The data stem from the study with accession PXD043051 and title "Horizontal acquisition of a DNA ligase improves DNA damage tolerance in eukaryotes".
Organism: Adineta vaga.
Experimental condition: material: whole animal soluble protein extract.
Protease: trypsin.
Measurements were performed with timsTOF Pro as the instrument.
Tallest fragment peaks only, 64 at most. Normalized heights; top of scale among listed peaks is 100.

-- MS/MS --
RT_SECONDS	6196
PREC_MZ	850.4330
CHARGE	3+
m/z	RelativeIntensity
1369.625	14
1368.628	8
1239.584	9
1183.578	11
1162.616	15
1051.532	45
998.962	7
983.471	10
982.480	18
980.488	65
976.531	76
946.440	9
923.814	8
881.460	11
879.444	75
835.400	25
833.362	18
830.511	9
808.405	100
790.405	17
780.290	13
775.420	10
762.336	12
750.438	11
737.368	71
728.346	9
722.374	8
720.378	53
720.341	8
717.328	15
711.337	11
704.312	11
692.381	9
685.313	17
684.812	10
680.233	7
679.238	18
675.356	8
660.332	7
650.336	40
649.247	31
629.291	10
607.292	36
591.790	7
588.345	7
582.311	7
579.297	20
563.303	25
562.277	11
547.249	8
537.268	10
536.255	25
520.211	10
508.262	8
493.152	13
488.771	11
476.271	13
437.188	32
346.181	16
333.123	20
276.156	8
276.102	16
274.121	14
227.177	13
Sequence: EEAGIDLFAEQALWPEIMAIFR - 60%; else something unlisted - 40%
Observed mass: 2548.277 Da
Labelled peaks: 750.438 y6, 976.531 y8, 488.771 y8(2+), 1162.616 y9, 728.346 b7, 946.440 b9
Probable second peptide in the scan: LC(cam)YVALDFEQEMATAASSSSLEK (3+), giving 274.121 b2, 276.156 y2, 437.188 b3, 476.271 y4, 536.255 b4, 563.303 y5, 607.292 b5, 650.336 y6, 720.378 b6, 737.368 y7, 808.405 y8, 835.400 b7, 879.444 y9, 980.488 y10, 982.480 b8, 1051.532 y11, 1239.584 b10, 1368.628 b11